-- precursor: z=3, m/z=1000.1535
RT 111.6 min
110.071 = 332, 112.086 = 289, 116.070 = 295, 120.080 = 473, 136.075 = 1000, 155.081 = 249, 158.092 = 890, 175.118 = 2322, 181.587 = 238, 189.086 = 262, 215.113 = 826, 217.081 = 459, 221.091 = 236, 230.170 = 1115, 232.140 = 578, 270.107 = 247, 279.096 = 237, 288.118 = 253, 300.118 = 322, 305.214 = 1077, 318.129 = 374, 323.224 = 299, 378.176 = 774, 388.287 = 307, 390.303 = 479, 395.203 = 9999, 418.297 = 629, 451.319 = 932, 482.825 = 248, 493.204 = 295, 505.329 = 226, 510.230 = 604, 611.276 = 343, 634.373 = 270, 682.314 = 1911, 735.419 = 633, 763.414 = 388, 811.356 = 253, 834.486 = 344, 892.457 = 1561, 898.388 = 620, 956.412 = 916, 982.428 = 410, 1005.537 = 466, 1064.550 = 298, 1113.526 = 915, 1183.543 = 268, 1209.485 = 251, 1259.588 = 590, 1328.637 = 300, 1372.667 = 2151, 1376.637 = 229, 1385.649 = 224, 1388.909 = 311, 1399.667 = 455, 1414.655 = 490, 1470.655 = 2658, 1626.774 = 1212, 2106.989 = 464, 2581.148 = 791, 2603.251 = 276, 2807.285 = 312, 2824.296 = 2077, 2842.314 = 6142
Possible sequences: {"[TMTpro]-LSEEEILENQDLFLTSEATDYGR with a sodium ion in place of a proton (+21.982 Da); the site is not settled": "probable"}
Protein match: Reticulocalbin-2 (Rcn2, Q8BP92)
Protein positions: 286-308
Species: Mus musculus
Peak labels:
110.071 = 332 = ?, 112.086 = 289 = immonium R-NH3, 116.070 = 295 = ?, 120.080 = 473 = immonium F, 136.075 = 1000 = immonium Y, 155.081 = 249 = ?, 158.092 = 890 = y1-NH3, 175.118 = 2322 = y1, 181.587 = 238 = ?, 189.086 = 262 = internal TS, 215.113 = 826 = y2-NH3, 217.081 = 459 = internal SE, 221.091 = 236 = internal YG, 230.170 = 1115 = ?, 232.140 = 578 = y2, 270.107 = 247 = internal SEA-H2O, 279.096 = 237 = internal DY, 288.118 = 253 = internal SEA, 300.118 = 322 = internal TSE-H2O, 305.214 = 1077 = intact tag, 318.129 = 374 = internal TSE, 323.224 = 299 = ?, 378.176 = 774 = y3-NH3, 388.287 = 307 = ?, 390.303 = 479 = a1, 395.203 = 9999 = y3, 418.297 = 629 = b1, 451.319 = 932 = ?, 482.825 = 248 = ?, 493.204 = 295 = y4-NH3, 505.329 = 226 = b2, 510.230 = 604 = y4, 611.276 = 343 = y5, 634.373 = 270 = b3, 682.314 = 1911 = y6, 735.419 = 633 = a4, 763.414 = 388 = b4, 811.356 = 253 = y7, 834.486 = 344 = ?, 892.457 = 1561 = b5, 898.388 = 620 = y8, 956.412 = 916 = ?, 982.428 = 410 = ?, 1005.537 = 466 = b6, 1064.550 = 298 = ?, 1113.526 = 915 = ?, 1183.543 = 268 = ?, 1209.485 = 251 = ?, 1259.588 = 590 = y11, 1328.637 = 300 = ?, 1372.667 = 2151 = y12, 1376.637 = 229 = ?, 1385.649 = 224 = ?, 1388.909 = 311 = ?, 1399.667 = 455 = ?, 1414.655 = 490 = ?, 1470.655 = 2658 = ?, 1626.774 = 1212 = b11, 2106.989 = 464 = y18, 2581.148 = 791 = y22, 2603.251 = 276 = ?, 2807.285 = 312 = b22-NH3, 2824.296 = 2077 = ?, 2842.314 = 6142 = ?

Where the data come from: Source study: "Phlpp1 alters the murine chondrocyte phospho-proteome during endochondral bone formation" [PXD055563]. Sample origin: Mus musculus. Sample conditions: material: chondrocytes; extract: total protein (unenriched); fraction: 12. Protease for the digest: trypsin. Mass spectrometer used: Orbitrap Fusion Lumos.